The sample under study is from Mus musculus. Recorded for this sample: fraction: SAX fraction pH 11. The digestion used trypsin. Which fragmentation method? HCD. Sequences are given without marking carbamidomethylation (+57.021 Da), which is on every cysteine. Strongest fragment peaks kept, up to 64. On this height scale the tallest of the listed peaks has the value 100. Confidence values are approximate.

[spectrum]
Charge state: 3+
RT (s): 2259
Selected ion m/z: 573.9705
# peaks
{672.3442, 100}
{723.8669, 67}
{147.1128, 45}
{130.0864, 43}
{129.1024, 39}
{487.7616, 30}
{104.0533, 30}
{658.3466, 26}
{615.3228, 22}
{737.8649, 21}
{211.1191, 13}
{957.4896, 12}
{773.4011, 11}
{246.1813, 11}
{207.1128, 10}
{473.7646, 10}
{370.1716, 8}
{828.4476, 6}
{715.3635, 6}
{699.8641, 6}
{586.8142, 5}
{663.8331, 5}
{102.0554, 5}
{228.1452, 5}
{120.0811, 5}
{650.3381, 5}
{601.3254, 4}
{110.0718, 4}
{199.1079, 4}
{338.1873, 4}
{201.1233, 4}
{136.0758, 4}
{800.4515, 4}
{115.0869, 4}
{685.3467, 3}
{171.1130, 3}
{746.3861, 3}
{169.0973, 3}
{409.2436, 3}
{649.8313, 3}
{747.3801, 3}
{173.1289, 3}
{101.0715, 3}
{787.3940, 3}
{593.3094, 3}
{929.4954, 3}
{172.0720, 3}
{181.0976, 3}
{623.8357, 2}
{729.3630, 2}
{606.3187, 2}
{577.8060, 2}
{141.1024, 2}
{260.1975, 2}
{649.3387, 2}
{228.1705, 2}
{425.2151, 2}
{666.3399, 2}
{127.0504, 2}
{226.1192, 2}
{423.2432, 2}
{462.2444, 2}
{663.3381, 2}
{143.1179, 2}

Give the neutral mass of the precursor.
1718.890 Da, where the mass equals 3 times (m/z − 1.00728).

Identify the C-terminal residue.
That is lysine (K).

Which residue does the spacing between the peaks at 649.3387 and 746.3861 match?
The match is proline (P): gap 97.0474, residue mass 97.0528.

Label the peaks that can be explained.
147.1128 (y1 +K), 246.1813 (y2 +V), 649.3387 (y6), 746.3861 (y7 +P), 601.3254 (y11^2), 228.1452 (b2 +AR), 462.2444 (b4 +AY), 338.1873 (b6^2 +GR), 423.2432 (b8^2 +GI), 487.7616 (b9^2 +E), 586.8142 (b11^2 +PT), 615.3228 (b12^2 +G), 672.3442 (b13^2 +N), 737.8649 (b14^2 +M), 787.3940 (b15^2 +V), 129.1024 (y1-18), 130.0864 (y1-17), 228.1705 (y2-18), 729.3630 (y7-17), 211.1191 (b2-17), 658.3466 (b6-17), 715.3635 (b7-17), 828.4476 (b8-17), 957.4896 (b9-17), 577.8060 (b11-18^2), 606.3187 (b12-18^2), 663.3381 (b13-18^2), 663.8331 (b13-17^2), 143.1179 (int(GI-28)), 171.1130 (int(GI)), 172.0720 (int(GN)), 181.0976 (int(PT-18)), 199.1079 (int(PT)), 370.1716 (int(PTGN)), 102.0554 (immonium E), 104.0533 (immonium M), 136.0758 (immonium Y)

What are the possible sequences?
ARAYGRGIEPTGNMVK
Assignment confidence: high